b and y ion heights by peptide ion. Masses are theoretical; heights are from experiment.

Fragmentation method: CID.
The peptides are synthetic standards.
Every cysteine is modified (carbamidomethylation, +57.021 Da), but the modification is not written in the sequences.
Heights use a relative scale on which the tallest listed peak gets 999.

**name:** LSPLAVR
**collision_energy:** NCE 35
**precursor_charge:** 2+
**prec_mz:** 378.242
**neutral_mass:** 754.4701
mass/charge;int;label
201.123;110;b2
278.184;999;y5++
345.224;10;y3
555.361;230;y5
//

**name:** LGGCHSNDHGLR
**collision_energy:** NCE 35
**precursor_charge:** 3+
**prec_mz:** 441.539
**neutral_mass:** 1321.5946
mass/charge;int;label
171.113;30;b2
175.119;20;y1
241.645;70;y4++
299.159;10;y5++
345.224;110;y3
356.180;20;y6++
363.653;20;b7++
388.165;20;b4
399.696;80;y7++
421.167;50;b8++
468.226;80;y8++
482.283;90;y4
489.696;70;b9++
518.207;20;b10++
525.224;20;b5
548.241;50;y9++
574.749;30;b11++
576.752;200;y10++
597.310;50;y5
605.263;999;y11++
798.385;10;y7
841.326;30;b8
//

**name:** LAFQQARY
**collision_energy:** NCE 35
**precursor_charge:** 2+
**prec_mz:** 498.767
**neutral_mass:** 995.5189
mass/charge;int;label
182.081;40;y1
185.128;110;b2
332.197;70;b3
333.172;30;y5++
338.182;160;y2
406.706;999;y6++
408.230;330;b7++
409.219;330;y3
442.225;40;y7++
460.255;80;b4
537.278;440;y4
588.314;90;b5
659.351;60;b6
665.337;290;y5
812.405;410;y6
815.452;90;b7
883.442;70;y7
//

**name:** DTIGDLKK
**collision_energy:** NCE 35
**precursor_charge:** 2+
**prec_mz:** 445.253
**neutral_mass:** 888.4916
mass/charge;int;label
147.113;60;y1
217.082;270;b2
275.208;30;y2
330.166;40;b3
337.216;220;y6++
372.200;20;b7++
387.187;60;b4
388.292;849;y3
502.214;70;b5
503.319;110;y4
560.340;999;y5
615.298;100;b6
673.424;649;y6
743.393;30;b7
//

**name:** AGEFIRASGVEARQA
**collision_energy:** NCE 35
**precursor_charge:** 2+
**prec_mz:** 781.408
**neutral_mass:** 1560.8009
mass/charge;int;label
258.108;30;b3
373.203;30;b7++
374.215;80;y3
405.177;60;b4
416.719;10;b8++
445.252;669;y4
494.764;10;b10++
518.261;40;b5
522.781;30;y10++
559.285;80;b11++
574.294;130;y5
579.323;40;y11++
594.804;60;b12++
652.857;769;y12++
673.363;939;y6
674.362;330;b6
717.378;340;y13++
730.384;200;y7
736.884;859;b14++
745.399;999;b7
817.416;220;y8
832.431;90;b8
888.453;390;y9
889.453;190;b9
988.521;190;b10
1117.564;929;b11
1188.601;190;b12
1344.702;10;b13
//

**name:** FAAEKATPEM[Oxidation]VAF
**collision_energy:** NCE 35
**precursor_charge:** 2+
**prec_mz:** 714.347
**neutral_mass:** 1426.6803
mass/charge;int;label
219.113;10;b2
237.123;20;y2
290.150;20;b3
309.666;10;b6++
336.192;20;y3
419.193;30;b4
473.237;200;b9++
483.227;70;y4
547.287;250;b5
569.776;70;y10++
596.289;490;b11++
605.295;80;y11++
612.270;40;y5
618.325;260;b6
631.808;999;b12++
640.813;30;y12++
719.372;130;b7
810.370;110;y7
816.425;10;b8
881.407;50;y8
945.468;50;b9
1009.502;40;y9
1092.503;70;b10
1138.545;10;y10
1191.571;100;b11
1209.582;20;y11
//

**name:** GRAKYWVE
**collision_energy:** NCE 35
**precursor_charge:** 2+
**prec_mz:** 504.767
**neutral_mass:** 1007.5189
mass/charge;int;label
148.060;24;y1
214.130;24;b2
247.129;96;y2
285.167;12;b3
288.666;24;b5++
381.706;120;b6++
398.205;24;y6++
413.262;132;b4
431.240;999;b7++
433.208;24;y3
476.256;746;y7++
576.325;120;b5
596.271;24;y4
762.405;217;b6
795.404;24;y6
861.473;48;b7
//

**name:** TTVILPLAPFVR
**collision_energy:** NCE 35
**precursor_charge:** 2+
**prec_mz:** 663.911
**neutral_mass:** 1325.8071
mass/charge;int;label
302.171;30;b3
400.245;20;y7++
415.255;120;b4
456.787;20;y8++
518.309;90;y4
528.339;280;b5
562.863;40;y10++
589.346;40;y5
702.430;10;y6
738.476;20;b7
799.482;999;y7
809.513;40;b8
912.567;160;y8
1025.651;70;y9
//

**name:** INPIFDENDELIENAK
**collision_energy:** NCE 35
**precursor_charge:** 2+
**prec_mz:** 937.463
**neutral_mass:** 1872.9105
mass/charge;int;label
332.193;20;y3
438.271;20;b4
461.235;60;y4
574.320;40;y5
585.340;20;b5
687.404;20;y6
816.446;30;y7
823.899;999;y14++
829.409;20;b7
880.921;40;y15++
1045.516;50;y9
1058.479;10;b9
1174.559;50;y10
1187.521;20;b10
1289.586;120;y11
1300.606;30;b11
1413.690;60;b12
1436.654;150;y12
1542.732;20;b13
1646.791;30;y14
//

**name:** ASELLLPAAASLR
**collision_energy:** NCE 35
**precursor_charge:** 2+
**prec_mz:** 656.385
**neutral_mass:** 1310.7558
mass/charge;int;label
288.119;20;b3
375.235;40;y3
401.203;60;b4
446.272;40;y4
514.287;230;b5
517.309;20;y5
577.351;20;y11++
588.346;10;y6
627.371;639;b6
685.399;999;y7
795.461;10;b8
798.483;440;y8
866.498;30;b9
911.567;140;y9
937.535;30;b10
1024.567;30;b11
//

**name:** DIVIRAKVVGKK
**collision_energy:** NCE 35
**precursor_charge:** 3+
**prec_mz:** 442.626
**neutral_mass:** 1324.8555
mass/charge;int;label
147.113;20;y1
229.118;90;b2
265.687;20;y5++
328.187;20;b3
332.229;20;y3
398.756;60;b7++
431.298;110;y4
448.290;30;b8++
499.845;110;y9++
530.366;40;y5
549.380;999;y10++
590.382;230;b11++
796.504;30;b7
//

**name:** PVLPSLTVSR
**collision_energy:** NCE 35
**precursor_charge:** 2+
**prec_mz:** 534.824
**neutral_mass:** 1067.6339
mass/charge;int;label
175.119;10;y1
197.128;270;b2
310.213;290;b3
361.219;10;y3
380.222;30;y7++
436.764;260;y8++
462.267;30;y4
607.381;10;b6
662.383;20;y6
759.436;999;y7
872.520;360;y8
971.588;20;y9
//

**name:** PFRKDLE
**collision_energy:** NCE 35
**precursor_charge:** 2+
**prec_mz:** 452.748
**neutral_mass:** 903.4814
mass/charge;int;label
148.060;140;y1
245.128;40;b2
252.637;10;y4++
261.145;130;y2
265.166;20;b4++
322.679;120;b5++
376.171;10;y3
379.221;999;b6++
401.230;60;b3
404.222;70;y6++
504.266;40;y4
529.325;100;b4
644.352;280;b5
660.367;130;y5
757.436;130;b6
807.436;80;y6
//

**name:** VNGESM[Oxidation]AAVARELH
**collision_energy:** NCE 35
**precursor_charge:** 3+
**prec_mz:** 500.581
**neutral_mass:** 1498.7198
mass/charge;int;label
156.077;30;y1
214.119;90;b2
269.161;30;y2
362.709;50;y6++
398.203;10;y3
400.183;30;b4
433.746;10;y8++
487.215;10;b5
507.263;50;y9++
550.779;539;y10++
551.769;60;b11++
615.301;60;y11++
616.290;30;b12++
625.342;20;y5
643.812;999;y12++
672.832;20;b13++
700.833;290;y13++
//